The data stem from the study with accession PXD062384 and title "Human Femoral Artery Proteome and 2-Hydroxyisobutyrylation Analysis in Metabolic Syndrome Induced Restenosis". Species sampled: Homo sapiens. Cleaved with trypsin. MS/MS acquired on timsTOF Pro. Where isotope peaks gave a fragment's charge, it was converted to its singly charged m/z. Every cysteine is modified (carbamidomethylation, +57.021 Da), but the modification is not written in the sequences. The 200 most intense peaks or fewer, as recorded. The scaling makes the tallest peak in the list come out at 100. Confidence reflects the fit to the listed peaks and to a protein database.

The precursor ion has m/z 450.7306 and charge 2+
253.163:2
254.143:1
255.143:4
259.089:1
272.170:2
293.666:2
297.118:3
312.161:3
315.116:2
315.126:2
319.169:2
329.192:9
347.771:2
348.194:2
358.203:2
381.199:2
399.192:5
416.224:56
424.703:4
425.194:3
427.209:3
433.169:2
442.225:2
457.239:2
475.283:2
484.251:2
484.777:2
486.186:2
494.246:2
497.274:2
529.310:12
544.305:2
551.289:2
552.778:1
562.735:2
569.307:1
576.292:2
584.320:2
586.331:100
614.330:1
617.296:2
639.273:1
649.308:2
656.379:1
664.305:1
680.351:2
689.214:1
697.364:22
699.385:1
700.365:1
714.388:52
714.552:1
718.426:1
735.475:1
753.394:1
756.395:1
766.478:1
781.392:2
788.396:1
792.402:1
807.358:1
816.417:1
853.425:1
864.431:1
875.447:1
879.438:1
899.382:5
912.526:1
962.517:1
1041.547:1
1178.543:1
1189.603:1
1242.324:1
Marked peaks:
y2-NH3 255.143
y2 272.170
y6^2 293.666
b3-H2O 297.118
y3-NH3 312.161
b3 315.126
y3 329.192
y4-NH3 399.192
y4 416.224
p-NH3^2 442.225
y5 529.310
y6-NH3 569.307
y6 586.331
y7-NH3 697.364
y7 714.388
Interpretation: GEQGISGPR (0.99)
Mods: none | Monoisotopic mass: 899.4461 Da | Cleavages seen: 6 of 8 | Precursor neutral mass: 899.447 Da | Residues the ladder does not order: G1-E2, P8-R9